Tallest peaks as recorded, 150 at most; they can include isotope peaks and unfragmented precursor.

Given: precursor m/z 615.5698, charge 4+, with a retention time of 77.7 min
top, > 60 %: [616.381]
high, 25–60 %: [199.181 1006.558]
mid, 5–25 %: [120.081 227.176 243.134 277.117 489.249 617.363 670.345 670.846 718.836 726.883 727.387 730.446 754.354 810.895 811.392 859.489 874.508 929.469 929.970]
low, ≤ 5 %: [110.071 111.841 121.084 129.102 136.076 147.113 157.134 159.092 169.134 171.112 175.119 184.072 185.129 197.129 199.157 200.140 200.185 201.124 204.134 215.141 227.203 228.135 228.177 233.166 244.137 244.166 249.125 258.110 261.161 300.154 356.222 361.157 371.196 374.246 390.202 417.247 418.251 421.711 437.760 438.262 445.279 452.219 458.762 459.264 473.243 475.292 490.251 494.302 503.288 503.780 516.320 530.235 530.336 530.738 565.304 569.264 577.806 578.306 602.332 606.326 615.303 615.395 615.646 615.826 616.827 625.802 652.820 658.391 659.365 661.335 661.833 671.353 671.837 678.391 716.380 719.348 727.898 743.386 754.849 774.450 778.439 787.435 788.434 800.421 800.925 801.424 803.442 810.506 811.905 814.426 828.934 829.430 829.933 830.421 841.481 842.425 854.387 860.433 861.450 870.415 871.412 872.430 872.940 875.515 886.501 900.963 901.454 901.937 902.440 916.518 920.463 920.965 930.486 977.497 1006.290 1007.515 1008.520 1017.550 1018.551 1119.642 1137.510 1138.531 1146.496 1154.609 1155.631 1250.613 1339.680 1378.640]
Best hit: KC(cam)TVIGGSGFLGQHMVEQLLER [99%]
Modified residues: carbamidomethylation on C2; Calculated mass: 2458.2461 Da; Mass error: +1.6 ppm; Intensity explained: 26%; Bond coverage: 16 of 21; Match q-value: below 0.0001; Organism: Mus musculus; Stretches of unproven order: K1-V4, G12-Q13, L20-E21
Fragment assignments:
ion	m/z
y1	175.119
y3	417.247
y4	530.336
y5	658.391
y6	787.435
y7	886.501
y8	1017.550
y9	1154.609
y9++	577.806
y11	1339.680
y11++	670.345
y12++	726.883
y13++	800.421
y14++	828.934
y16++	900.963
y17++	929.469
b4	489.249
b5	602.332
b6	659.365
b7	716.380
b9	860.433
b10	1007.515
b17++	901.454
y11-H2O++	661.335
y17-H2O++	920.463
y18-NH3++	977.497
b9-H2O	842.425
b9-H2O++	421.711
internal IGG	228.135
internal LLE	356.222
internal C(cam)TV	361.157
internal EQL	371.196
imm(H)	110.071
imm(F)	120.081
imm(F) iso1	121.084
y3 iso1	418.251
b4 iso1	490.251
y9++ iso1	578.306
y11-H2O++ iso1	661.833
y11++ iso1	670.846
y11++ iso2	671.353
y12++ iso1	727.387
y6 iso1	788.434
y13++ iso1	800.925
y13++ iso2	801.424
y14++ iso1	829.430
y14++ iso2	829.933
y17-H2O++ iso1	920.965
y17++ iso1	929.970
b10 iso1	1008.520
y8 iso1	1018.551

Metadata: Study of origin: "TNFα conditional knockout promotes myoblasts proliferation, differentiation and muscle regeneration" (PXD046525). The material is from Mus musculus. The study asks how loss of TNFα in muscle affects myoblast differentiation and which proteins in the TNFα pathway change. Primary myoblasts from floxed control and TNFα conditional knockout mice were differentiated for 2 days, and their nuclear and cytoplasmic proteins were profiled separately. Sample details: material: primary myoblasts; genotype: floxed control (Tnf flox); time: 2 days differentiation; extract: cytoplasmic protein fraction. Proteolysis: trypsin. Spectra were acquired by HCD fragmentation; the instrument was Orbitrap Exploris 480.